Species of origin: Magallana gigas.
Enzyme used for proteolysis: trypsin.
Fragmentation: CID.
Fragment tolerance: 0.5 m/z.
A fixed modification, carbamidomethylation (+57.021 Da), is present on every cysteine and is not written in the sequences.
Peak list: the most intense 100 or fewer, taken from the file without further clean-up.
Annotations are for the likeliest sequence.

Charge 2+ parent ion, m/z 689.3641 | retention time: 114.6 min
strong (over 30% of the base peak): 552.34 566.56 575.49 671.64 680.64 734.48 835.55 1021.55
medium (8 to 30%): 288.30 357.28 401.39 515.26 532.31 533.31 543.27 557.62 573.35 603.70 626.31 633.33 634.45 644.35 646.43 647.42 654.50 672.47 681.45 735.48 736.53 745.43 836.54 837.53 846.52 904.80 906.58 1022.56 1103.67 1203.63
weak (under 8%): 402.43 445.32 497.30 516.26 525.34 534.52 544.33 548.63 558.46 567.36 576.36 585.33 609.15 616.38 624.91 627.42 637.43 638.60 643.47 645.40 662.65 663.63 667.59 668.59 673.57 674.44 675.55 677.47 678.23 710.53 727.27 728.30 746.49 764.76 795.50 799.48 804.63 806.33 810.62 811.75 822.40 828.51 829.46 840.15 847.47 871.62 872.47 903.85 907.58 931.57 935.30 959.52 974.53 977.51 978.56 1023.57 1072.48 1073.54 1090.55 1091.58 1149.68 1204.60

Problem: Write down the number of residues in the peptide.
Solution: 11 amino acid residues.

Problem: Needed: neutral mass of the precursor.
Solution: By the relation M = (m/z − 1.00728) × 2, M is 1376.714 Da.

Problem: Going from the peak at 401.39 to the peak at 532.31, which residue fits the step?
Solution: The difference is 130.92, which corresponds to methionine (M), residue mass 131.04.

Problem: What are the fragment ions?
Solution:
ion	m/z
y2 +LR	288.30
y3 +L	401.39
y4 +M	532.31
y5 +T	633.33
y6 +T	734.48
y7 +T	835.55
y8 +W	1021.55
y9 +Q	1149.68
y9^2	575.49
b3 +LDQ	357.28
b4 +W	543.27
b5 +T	644.35
b6 +T	745.43
b7 +T	846.52
b8 +M	977.51
b9 +L	1090.55
b10 +L	1203.63
y9-H2O^2	566.56
b4-H2O	525.34
b5-H2O	626.31
b7-H2O	828.51
b8-H2O	959.52
b9-H2O	1072.48
b9-NH3	1073.54
a4 or y4-NH3	515.26
parent-H2O^2	680.64
y3+i	402.43
b4+i	544.33
y5+i	634.45
b5+i	645.40
y6+i	735.48
b6+i	746.49
y7+i	836.54
b7+i	847.47
b8+i	978.56
y8+i	1022.56
b9+i	1091.58
b10+i	1204.60

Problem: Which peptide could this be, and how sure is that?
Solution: LDQWTTTMLLR (confidence 99%)

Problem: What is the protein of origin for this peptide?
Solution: Alpha-soluble NSF attachment protein (CGI_10011129, K1P541), residues 271 to 281 (not unique: other genes encoding it, 1).

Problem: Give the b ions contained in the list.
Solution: b3, b4, b5, b6, b7, b8, b9 and b10.

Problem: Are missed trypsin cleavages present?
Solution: No site was missed.

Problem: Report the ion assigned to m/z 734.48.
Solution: Assignment for m/z 734.48: y6, i.e. the last 6 residues (TTMLLR), charge 1+.